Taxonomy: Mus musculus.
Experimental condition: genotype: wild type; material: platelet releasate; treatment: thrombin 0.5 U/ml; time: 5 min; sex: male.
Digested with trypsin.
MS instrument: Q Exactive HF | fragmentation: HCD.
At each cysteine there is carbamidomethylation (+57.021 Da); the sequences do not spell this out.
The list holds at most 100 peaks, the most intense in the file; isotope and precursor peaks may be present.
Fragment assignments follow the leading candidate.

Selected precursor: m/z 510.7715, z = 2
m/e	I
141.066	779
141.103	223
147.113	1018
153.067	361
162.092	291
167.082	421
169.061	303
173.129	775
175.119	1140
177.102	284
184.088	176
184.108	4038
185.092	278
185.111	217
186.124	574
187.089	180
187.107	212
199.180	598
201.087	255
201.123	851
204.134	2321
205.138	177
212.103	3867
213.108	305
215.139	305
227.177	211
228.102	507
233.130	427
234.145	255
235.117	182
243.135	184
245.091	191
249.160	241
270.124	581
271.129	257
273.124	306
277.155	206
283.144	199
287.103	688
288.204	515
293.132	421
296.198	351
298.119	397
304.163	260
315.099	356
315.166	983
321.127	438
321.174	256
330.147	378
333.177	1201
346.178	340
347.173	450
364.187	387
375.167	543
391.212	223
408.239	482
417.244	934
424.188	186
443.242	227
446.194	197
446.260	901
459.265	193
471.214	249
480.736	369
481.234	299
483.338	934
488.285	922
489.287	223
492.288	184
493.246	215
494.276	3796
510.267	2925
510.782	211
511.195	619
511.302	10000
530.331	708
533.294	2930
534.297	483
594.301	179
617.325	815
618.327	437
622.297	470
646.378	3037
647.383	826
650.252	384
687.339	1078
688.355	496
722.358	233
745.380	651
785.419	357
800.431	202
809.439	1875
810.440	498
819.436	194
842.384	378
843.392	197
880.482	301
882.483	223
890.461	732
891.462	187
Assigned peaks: 147.113 -> y_1, 204.134 -> y_2, 333.177 -> y_3, 446.260 -> y_4, 533.294 -> y_5, 646.378 -> y_6, 809.439 -> y_7, 880.482 -> y_8, 141.066 -> b_1, 212.103 -> b_2, 375.167 -> b_3, 186.124 -> y_2-H2O, 187.107 -> y_2-NH3, 315.166 -> y_3-H2O, 184.108 -> a_2, 347.173 -> a_3, 173.129 -> int(LS-CO), 201.123 -> int(LS), 215.139 -> int(LE-CO), 243.135 -> int(LE), 249.160 -> int(YL-CO), 277.155 -> int(YL), 346.178 -> int(YLS-H2O), 364.187 -> int(YLS), 185.111 -> a_2 isotope, 205.138 -> y_2 isotope, 213.108 -> b_2 isotope, 534.297 -> y_5 isotope, 647.383 -> y_6 isotope, 810.440 -> y_7 isotope
Candidates:
1. [Delta:H(2)C(2)]-NAYLSLEGK	90%
Theoretical neutral mass: 1019.5288 Da; Error: -0.3 ppm; Bonds covered: 8 of 8; From protein: Multimerin-1 (Mmrn1, B2RPV6); Position in protein: 338-346; Precursor neutral mass: 1019.528 Da; Order not fixed by the main ion series: none